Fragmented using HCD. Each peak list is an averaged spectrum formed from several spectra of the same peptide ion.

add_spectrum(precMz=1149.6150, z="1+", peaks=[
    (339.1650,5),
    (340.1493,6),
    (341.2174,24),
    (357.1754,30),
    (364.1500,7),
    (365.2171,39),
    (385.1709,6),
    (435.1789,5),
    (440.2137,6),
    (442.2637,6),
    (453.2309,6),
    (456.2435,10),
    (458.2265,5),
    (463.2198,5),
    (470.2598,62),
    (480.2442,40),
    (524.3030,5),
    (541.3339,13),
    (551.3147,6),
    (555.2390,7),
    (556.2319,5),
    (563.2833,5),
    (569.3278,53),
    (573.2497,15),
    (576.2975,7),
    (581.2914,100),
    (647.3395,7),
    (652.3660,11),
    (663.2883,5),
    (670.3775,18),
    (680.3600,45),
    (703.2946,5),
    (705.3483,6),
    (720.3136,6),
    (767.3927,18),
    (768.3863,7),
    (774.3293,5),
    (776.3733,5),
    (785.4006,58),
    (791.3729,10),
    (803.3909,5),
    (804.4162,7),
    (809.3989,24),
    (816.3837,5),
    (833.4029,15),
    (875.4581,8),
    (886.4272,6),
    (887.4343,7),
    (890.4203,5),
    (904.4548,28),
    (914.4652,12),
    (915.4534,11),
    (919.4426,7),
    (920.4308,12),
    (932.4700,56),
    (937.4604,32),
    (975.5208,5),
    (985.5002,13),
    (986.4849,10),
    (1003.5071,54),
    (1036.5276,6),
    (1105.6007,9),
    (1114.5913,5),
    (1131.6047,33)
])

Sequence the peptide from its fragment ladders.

For precursor m/z 1149.6150 and charge 1+: neutral mass 1148.608 Da.

The y-ion series, read from the C-terminus, with a start of 19.018 (water plus a proton):
y? 365.2171: +346.1993 = a stretch that the mass alone does not identify
y? 480.2442: +115.0271 = D
y? 581.2914: +101.0472 = T
y? 680.3600: +99.0686 = V
y? 809.3989: +129.0389 = E
y? 937.4604: +128.0615 = Q
y? 1036.5276: +99.0672 = V
How far from the last y ion to MH+? 113.09 = L/I

b series, N-terminal end first, starting from the mass of a proton (1.007):
b? 341.2174: +340.2101 = a stretch that the mass alone does not identify
b? 470.2598: +129.0424 = E
b? 569.3278: +99.0680 = V
b? 670.3775: +101.0497 = T
b? 785.4006: +115.0231 = D
b? 932.4700: +147.0694 = F
b? 1003.5071: +71.0371 = A
Spacing between the final b ion and MH+ minus water: 128.10 = K

Calculated mass 1148.608 Da; matched peptide LVQEVTDFAK. Caveat: nothing in these steps tells L from I.

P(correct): 99%
Annotation: {"339.1650": "internal VQE-H2O", "341.2174": "b3", "357.1754": "internal VQE", "364.1500": "internal TDF", "365.2171": "y3", "442.2637": "a4", "456.2435": "internal VQEV", "458.2265": "internal QEVT", "463.2198": "internal VTDF", "470.2598": "b4", "480.2442": "y4", "541.3339": "a5", "551.3147": "b5-H2O", "563.2833": "y5-H2O", "569.3278": "b5", "581.2914": "y5", "652.3660": "b6-H2O", "670.3775": "b6", "680.3600": "y6", "767.3927": "b7-H2O", "768.3863": "b7-H2O 13C", "785.4006": "b7", "809.3989": "y7", "914.4652": "b8-H2O", "915.4534": "b8-H2O 13C", "919.4426": "y8-H2O", "920.4308": "y8-NH3", "932.4700": "b8", "937.4604": "y8", "975.5208": "a9", "985.5002": "b9-H2O", "986.4849": "b9-NH3", "1003.5071": "b9", "1036.5276": "y9", "1131.6047": "precursor-H2O"}